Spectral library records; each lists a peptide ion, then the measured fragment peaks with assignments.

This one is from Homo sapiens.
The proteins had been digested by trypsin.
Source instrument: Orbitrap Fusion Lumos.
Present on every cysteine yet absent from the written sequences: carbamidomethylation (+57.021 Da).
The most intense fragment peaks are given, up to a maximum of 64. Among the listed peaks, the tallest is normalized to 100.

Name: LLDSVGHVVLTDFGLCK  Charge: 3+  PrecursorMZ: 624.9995
BEGIN PEAKS
171.111 (Intensität 5)
175.118 (Intensität 16)
178.223 (Intensität 9)
181.096 (Intensität 8)
183.147 (Intensität 5)
185.092 (Intensität 14)
187.143 (Intensität 12)
197.128 (Intensität 4)
199.108 (Intensität 6)
199.180 (Intensität 57) (a2)
213.086 (Intensität 15)
215.139 (Intensität 7)
227.175 (Intensität 13) (b2)
278.114 (Intensität 6)
288.202 (Intensität 5)
295.103 (Intensität 6)
296.124 (Intensität 41)
307.143 (Intensität 25) (y2)
314.134 (Intensität 33)
386.201 (Intensität 5)
407.228 (Intensität 6)
409.208 (Intensität 15)
427.217 (Intensität 6)
451.267 (Intensität 9)
468.226 (Intensität 9)
477.255 (Intensität 8) (y4)
496.215 (Intensität 15)
498.255 (Intensität 19)
550.333 (Intensität 8)
595.284 (Intensität 17)
611.340 (Intensität 7)
637.365 (Intensität 42)
694.352 (Intensität 13)
708.369 (Intensität 7)
722.881 (Intensität 6) (y13++)
739.341 (Intensität 9) (y6)
750.450 (Intensität 57)
766.391 (Intensität 7) (y14++)
807.430 (Intensität 7)
814.901 (Intensität 7) (y15-H2O++)
821.487 (Intensität 100)
823.912 (Intensität 22) (y15++)
824.415 (Intensität 27) (y15++ iso1)
824.904 (Intensität 6)
840.386 (Intensität 17) (y7)
841.404 (Intensität 6)
880.456 (Intensität 12) (y16++)
934.570 (Intensität 33)
953.471 (Intensität 19) (y8)
1017.623 (Intensität 5)
1035.614 (Intensität 27)
1052.544 (Intensität 40) (y9)
1151.620 (Intensität 14) (y10)
1152.609 (Intensität 13)
1227.581 (Intensität 5)
END PEAKS
ID confidence: near certain, 99%

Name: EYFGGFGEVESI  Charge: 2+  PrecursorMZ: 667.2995
BEGIN PEAKS
120.080 (Intensität 63) (imm(F))
129.102 (Intensität 13)
132.101 (Intensität 70) (y1)
136.076 (Intensität 19) (imm(Y))
155.081 (Intensität 11)
169.133 (Intensität 10)
173.128 (Intensität 47)
178.219 (Intensität 14)
183.112 (Intensität 7)
185.165 (Intensität 11)
187.071 (Intensität 10) (int GE)
199.071 (Intensität 9)
201.123 (Intensität 31) (y2-H2O)
213.159 (Intensität 23)
219.134 (Intensität 100) (y2)
228.134 (Intensität 33)
229.118 (Intensität 16) (int EV)
245.126 (Intensität 7)
247.108 (Intensität 13)
262.118 (Intensität 12) (int FGG)
265.118 (Intensität 53) (a2)
268.163 (Intensität 10)
275.103 (Intensität 8) (b2-H2O)
293.113 (Intensität 21) (b2)
312.157 (Intensität 12)
326.245 (Intensität 13)
330.165 (Intensität 10) (y3-H2O)
342.202 (Intensität 18)
348.177 (Intensität 7) (y3)
381.192 (Intensität 8)
391.160 (Intensität 12) (int GFGE)
409.186 (Intensität 7) (int FGGF)
415.181 (Intensität 10) (int GEVE)
422.168 (Intensität 9) (b3-H2O)
425.189 (Intensität 10)
430.171 (Intensität 10)
441.269 (Intensität 13)
448.184 (Intensität 12)
455.285 (Intensität 30)
479.192 (Intensität 11) (b4-H2O)
502.229 (Intensität 7)
508.216 (Intensität 8)
520.218 (Intensität 8)
536.215 (Intensität 26) (b5-H2O)
568.372 (Intensität 12)
595.255 (Intensität 8)
617.358 (Intensität 19)
649.293 (Intensität 9)
683.285 (Intensität 11) (b6-H2O)
740.298 (Intensität 9) (b7-H2O)
758.322 (Intensität 9)
790.458 (Intensität 11)
803.491 (Intensität 16)
859.348 (Intensität 9)
869.342 (Intensität 11) (b8-H2O)
870.365 (Intensität 9)
887.356 (Intensität 16) (b8)
965.552 (Intensität 14)
966.550 (Intensität 14)
986.428 (Intensität 10) (b9)
1034.570 (Intensität 27)
1079.660 (Intensität 11)
1106.631 (Intensität 11)
1136.647 (Intensität 11)
END PEAKS
ID confidence: near certain, 99%

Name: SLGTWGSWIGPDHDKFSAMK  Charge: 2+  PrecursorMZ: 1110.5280
BEGIN PEAKS
159.091 (Intensität 7) (imm(W))
173.128 (Intensität 12) (a2)
192.497 (Intensität 7)
201.122 (Intensität 14) (b2)
204.340 (Intensität 6)
278.154 (Intensität 10) (y2)
323.830 (Intensität 8)
341.183 (Intensität 8) (b4-H2O)
359.194 (Intensität 12) (b4)
368.188 (Intensität 7)
375.584 (Intensität 8)
457.244 (Intensität 10)
507.228 (Intensität 8)
551.322 (Intensität 16)
583.295 (Intensität 13) (y5)
584.288 (Intensität 11) (b6-H2O)
653.309 (Intensität 9)
657.279 (Intensität 8)
685.841 (Intensität 7)
711.384 (Intensität 12) (y6)
838.903 (Intensität 12)
839.374 (Intensität 7)
857.397 (Intensität 15) (b8-H2O)
858.388 (Intensität 7)
931.445 (Intensität 10) (y16++)
963.475 (Intensität 21) (y8)
1010.476 (Intensität 16) (y18++)
1086.482 (Intensität 12)
1096.600 (Intensität 9)
1101.529 (Intensität 27) (parent-H2O++)
1175.546 (Intensität 17) (y10)
1214.550 (Intensität 12) (y11-H2O)
1232.577 (Intensität 100) (y11)
1263.564 (Intensität 9)
1263.885 (Intensität 8)
1304.957 (Intensität 8)
1345.667 (Intensität 41) (y12)
1346.648 (Intensität 8)
1531.754 (Intensität 20) (y13)
1618.815 (Intensität 11)
1675.798 (Intensität 20) (y15)
END PEAKS
ID confidence: near certain, 99%